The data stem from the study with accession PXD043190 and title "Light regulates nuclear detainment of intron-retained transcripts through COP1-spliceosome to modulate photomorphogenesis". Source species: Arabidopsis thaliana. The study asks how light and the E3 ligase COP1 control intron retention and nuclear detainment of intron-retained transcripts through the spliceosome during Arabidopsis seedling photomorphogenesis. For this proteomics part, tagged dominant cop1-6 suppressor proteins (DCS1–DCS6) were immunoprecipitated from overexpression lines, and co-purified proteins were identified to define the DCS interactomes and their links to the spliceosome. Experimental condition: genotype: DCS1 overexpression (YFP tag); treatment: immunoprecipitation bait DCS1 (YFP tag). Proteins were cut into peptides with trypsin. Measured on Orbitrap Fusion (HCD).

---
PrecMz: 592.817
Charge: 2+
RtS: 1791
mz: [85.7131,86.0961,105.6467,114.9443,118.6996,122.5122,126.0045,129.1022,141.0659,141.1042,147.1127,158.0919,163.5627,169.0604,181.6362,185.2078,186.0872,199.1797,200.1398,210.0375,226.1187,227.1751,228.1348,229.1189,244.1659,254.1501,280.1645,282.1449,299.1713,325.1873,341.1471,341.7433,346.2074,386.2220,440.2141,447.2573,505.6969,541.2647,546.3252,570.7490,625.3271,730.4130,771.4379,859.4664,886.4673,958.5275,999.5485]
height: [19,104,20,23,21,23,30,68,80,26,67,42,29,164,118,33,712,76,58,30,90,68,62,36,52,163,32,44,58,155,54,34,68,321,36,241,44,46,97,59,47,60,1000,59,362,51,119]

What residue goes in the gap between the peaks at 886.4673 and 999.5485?
Peak-to-peak difference 113.0812; matches leucine or isoleucine (L/I), residue mass 113.0841.

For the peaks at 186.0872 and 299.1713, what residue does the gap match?
Difference 113.0841, in line with leucine or isoleucine (L/I) (residue mass 113.0841).

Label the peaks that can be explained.
147.1127 y1 +K; 346.2074 y3 +AQ; 447.2573 y4 +T; 546.3252 y5 +V; 771.4379 y7 +PQ; 386.2220 y7(2+); 886.4673 y8 +D; 999.5485 y9 +I; 186.0872 b2 +AN; 299.1713 b3 +I; 129.1022 y1-H2O; 169.0604 b2-NH3; 282.1449 b3-NH3; 158.0919 a2; 200.1398 internal NI-CO; 226.1187 internal PQ; 228.1348 internal NI; 229.1189 internal ID; 325.1873 internal PQV; 341.1471 internal DPQ; 440.2141 internal NIDP; 625.3271 internal PQVTAQ; 86.0961 imm. L/I

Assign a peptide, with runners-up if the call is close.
{"ANIDPQVTAQK": "99%"}

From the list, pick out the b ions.
b2 and b3.

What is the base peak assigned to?
The ion y7 accounts for m/z 771.4379: the last 7 residues (PQVTAQK), charge 1+.